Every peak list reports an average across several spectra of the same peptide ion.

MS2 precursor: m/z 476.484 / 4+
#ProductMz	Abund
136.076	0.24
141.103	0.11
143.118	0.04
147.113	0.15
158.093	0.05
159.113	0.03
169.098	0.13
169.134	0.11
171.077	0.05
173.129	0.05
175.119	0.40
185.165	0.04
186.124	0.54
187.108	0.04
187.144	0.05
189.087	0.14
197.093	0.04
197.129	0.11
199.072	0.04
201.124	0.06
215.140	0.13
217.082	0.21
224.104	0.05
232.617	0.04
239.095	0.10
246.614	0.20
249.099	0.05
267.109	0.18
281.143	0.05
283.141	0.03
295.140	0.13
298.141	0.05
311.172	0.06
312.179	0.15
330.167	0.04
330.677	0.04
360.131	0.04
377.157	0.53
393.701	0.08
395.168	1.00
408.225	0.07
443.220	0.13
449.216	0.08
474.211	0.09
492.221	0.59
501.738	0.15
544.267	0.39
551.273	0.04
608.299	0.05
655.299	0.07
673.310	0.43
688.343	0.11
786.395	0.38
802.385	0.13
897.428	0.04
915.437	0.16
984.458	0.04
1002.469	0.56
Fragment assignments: 175.119 is y1 +R; 312.179 is y2 +H; 443.220 is y3 +M; 544.267 is y4 +T; 673.310 is y5 +E; 786.395 is y6 +L; 393.701 is y6²⁺; 915.437 is y7 +E; 1002.469 is y8 +S; 501.738 is y8²⁺; 551.273 is y9²⁺ +V; 608.299 is y10²⁺ +N; 267.109 is b2 +HE; 395.168 is b3 +Q; 492.221 is b4 +P; 246.614 is b4²⁺; 295.140 is b5²⁺ +P; 688.343 is b6 +V; 802.385 is b7 +N; 158.093 is y1-NH3; 655.299 is y5-H2O; 897.428 is y7-H2O; 449.216 is y7-H2O²⁺; 984.458 is y8-H2O; 249.099 is b2-H2O; 377.157 is b3-H2O; 474.211 is b4-H2O; 159.113 is int. VS-CO; 169.098 is int. VS-H2O; 169.134 is int. PV-CO; 187.108 is int. VS; 189.087 is int. SE-CO; 197.129 is int. PV; 199.072 is int. SE-H2O; 217.082 is int. SE; 311.172 is int. PVN; 330.167 is int. SEL; 408.225 is int. PPVN
Plausible peptides:
#1 HEQPPVNVSELETMHR (99%)
Modifications: none; Formula: C80H127N25O27S; Theoretical neutral mass: 1901.9054 Da; Protein match: Periplasmic protein CpxP (cpxP, P0AE85); Location: 68-83; Residues the ladder does not order: H1-E2

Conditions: This sample is of Escherichia coli origin. Tandem mass spectra were obtained by HCD.